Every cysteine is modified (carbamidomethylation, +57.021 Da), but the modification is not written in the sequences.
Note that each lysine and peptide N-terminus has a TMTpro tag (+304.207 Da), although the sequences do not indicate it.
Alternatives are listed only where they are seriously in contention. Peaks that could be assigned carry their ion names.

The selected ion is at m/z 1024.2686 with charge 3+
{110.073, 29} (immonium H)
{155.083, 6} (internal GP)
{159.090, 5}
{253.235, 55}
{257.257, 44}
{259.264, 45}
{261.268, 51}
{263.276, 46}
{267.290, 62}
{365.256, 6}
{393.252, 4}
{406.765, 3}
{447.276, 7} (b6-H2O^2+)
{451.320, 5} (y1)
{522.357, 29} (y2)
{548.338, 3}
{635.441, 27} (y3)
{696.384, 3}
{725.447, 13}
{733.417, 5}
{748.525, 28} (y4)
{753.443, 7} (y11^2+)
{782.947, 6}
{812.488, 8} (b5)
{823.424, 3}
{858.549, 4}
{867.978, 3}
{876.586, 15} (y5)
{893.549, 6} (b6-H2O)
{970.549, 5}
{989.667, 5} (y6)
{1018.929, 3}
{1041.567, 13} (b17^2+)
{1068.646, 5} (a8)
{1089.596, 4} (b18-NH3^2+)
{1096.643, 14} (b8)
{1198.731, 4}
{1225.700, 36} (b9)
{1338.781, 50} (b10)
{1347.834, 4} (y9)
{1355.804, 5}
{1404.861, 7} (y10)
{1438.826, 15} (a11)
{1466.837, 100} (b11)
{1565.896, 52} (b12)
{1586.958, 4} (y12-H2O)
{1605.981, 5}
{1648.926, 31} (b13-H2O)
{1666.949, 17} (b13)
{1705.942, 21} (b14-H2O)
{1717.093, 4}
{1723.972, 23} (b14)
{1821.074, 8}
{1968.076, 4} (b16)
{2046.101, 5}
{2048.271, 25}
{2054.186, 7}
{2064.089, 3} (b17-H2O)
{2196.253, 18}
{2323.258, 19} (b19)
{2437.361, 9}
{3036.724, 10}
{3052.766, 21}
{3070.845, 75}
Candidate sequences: {"AIVHSVGQELQVTGPFNLQLIAK": 0.99}
PTMs: only the fixed ones | Elemental formula: C128[13C]14H234N32[15N]4O38 | Calculated monoisotopic mass: 3069.7836 Da | Bonds covered: 15 of 22 | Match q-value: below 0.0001 | Residues whose order the peaks leave open: A1-S5, V6-Q8, P15-F16

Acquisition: This sample is of Cricetulus griseus origin. The sample: run type: fraction series; strain: CHO-K1 GS; material: cells; extract: tryptic peptides, high pH reversed-phase fraction; fraction: fraction 4. Proteolytic enzyme: trypsin. Note that the instrument was timsTOF Pro.